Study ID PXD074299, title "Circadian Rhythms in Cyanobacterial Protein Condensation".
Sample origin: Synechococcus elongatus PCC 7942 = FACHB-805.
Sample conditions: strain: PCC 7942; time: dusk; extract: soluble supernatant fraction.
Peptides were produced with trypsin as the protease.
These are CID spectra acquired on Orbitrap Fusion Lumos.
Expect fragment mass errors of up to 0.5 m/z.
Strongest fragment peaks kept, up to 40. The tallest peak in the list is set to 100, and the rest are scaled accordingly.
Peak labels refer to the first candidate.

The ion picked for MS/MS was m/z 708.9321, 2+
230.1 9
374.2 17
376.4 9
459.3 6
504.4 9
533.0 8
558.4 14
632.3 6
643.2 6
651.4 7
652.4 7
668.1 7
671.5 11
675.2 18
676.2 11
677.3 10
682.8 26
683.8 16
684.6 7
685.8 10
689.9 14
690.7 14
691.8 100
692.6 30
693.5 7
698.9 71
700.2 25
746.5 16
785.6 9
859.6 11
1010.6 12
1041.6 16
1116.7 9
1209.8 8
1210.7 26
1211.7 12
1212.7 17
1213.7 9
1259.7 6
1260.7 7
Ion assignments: y1 = 376.4; y3 = 504.4; y4 = 632.3; y5 = 746.5; y6 = 859.6; y9 = 1116.7; b3 = 459.3; b4 = 558.4; b5 = 671.5; b6 = 785.6; b9 = 1041.6
Likeliest peptide: (tmt)-ATGVINQGAK(tmt) (99%)
Modified residues: a TMT 6/10/11-plex tag on the N-terminus and a TMT 6/10/11-plex tag on K10 | Theoretical neutral mass: 1415.8502 Da | Bond coverage: 7 of 9 | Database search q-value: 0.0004 | Protein: DUF2190 family protein (Synpcc7942_0735, Q31QA2) | Species: Synechococcus elongatus | Neutral mass: 1415.850 Da